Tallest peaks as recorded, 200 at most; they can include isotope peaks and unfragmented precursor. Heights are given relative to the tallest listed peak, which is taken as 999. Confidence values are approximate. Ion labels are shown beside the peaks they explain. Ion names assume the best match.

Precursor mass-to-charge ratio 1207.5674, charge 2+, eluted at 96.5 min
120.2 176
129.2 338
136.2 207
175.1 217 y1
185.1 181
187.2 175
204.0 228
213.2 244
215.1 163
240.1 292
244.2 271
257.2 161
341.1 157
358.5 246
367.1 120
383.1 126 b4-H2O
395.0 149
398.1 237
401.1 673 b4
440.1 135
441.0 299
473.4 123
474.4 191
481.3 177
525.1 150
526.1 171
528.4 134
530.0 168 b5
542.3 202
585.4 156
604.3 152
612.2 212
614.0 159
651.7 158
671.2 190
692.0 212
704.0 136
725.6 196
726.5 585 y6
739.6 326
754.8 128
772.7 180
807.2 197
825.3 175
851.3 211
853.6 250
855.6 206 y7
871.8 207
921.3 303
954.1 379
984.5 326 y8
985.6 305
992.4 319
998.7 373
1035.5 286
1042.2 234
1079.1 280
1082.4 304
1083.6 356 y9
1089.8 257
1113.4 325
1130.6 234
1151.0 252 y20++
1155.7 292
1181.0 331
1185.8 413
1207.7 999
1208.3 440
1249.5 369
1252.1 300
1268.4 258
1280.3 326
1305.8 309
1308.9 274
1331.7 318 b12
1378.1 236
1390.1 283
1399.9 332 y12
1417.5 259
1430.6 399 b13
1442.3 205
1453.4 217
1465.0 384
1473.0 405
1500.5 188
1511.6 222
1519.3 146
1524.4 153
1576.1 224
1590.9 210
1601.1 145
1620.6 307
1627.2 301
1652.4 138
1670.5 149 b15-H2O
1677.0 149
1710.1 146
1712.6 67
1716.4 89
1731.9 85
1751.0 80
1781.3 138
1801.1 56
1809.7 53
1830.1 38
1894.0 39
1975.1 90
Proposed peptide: (ac)-ADDGEQQQTTNTVEEPLDLIR [high, 99%]
Share of listed intensity explained: 16%; Bonds covered: 9 of 20; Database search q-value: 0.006; Order not shown by the fragments: D2-G4, Q6-T9, T10-T12, P16-I20

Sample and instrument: The sample material stems from Xenopus laevis. Conditions of this sample: material: egg extract; extract: biotinylated H3.3 N-terminal tail peptide pull-down, streptavidin beads. Enzyme used for proteolysis: trypsin. Instrument = Orbitrap Fusion; fragmentation = HCD. The fragment scans are low resolution (about ±0.5 m/z).